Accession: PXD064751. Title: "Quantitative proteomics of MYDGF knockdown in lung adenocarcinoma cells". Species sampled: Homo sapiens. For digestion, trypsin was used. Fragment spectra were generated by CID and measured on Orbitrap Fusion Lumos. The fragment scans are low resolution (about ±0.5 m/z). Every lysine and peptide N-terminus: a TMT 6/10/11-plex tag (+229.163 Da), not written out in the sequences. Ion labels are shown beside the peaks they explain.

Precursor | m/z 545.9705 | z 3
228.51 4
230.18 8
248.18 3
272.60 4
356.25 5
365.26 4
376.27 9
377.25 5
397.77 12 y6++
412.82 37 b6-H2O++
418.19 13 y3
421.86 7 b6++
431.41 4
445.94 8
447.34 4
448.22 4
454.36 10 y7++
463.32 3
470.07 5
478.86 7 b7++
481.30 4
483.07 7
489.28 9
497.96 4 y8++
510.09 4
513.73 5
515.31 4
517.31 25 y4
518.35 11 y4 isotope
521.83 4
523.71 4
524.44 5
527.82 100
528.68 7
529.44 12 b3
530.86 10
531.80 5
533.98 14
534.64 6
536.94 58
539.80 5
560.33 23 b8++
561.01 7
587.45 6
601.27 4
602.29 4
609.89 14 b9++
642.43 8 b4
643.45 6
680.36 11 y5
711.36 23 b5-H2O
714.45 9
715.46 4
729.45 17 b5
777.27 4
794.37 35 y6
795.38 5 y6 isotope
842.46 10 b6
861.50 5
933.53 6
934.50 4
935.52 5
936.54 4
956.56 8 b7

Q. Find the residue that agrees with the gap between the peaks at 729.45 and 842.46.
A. They sit 113.01 apart, and that matches leucine or isoleucine (L/I) (residue mass 113.08).

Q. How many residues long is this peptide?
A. 12 residues in total.

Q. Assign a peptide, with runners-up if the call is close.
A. LADISINYVNER, probability 99%